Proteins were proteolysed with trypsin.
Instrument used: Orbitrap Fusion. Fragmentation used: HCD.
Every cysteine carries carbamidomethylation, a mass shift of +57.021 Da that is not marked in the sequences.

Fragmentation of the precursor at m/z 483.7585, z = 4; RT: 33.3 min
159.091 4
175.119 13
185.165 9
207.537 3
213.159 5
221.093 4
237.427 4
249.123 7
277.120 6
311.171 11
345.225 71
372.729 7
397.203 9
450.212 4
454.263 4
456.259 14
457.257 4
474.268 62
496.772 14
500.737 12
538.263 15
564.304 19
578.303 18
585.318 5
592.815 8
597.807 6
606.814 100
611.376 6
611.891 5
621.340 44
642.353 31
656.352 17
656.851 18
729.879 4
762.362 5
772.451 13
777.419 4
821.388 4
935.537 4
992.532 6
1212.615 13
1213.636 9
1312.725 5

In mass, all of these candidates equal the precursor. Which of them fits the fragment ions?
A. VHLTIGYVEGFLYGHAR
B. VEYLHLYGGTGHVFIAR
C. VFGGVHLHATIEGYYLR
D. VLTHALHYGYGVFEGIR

Option D.

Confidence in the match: very strong, 99%
Annotated peaks: 175.119 = y1 | 345.225 = y3 | 474.268 = y4 | 621.340 = y5 | 311.171 = y5²⁺ | 777.419 = y7 | 213.159 = b2 | 772.451 = b7 | 992.532 = b9 | 496.772 = b9²⁺ | 578.303 = b10²⁺ | 1212.615 = b11 | 606.814 = b11²⁺ | 656.352 = b12²⁺ | 729.879 = b13²⁺ | 456.259 = y4-H2O | 597.807 = b11-H2O²⁺ | 185.165 = a2 | 221.093 = internal-YG | 249.123 = internal-FE-CO | 277.120 = internal-FE | 656.851 = b12²⁺ isotope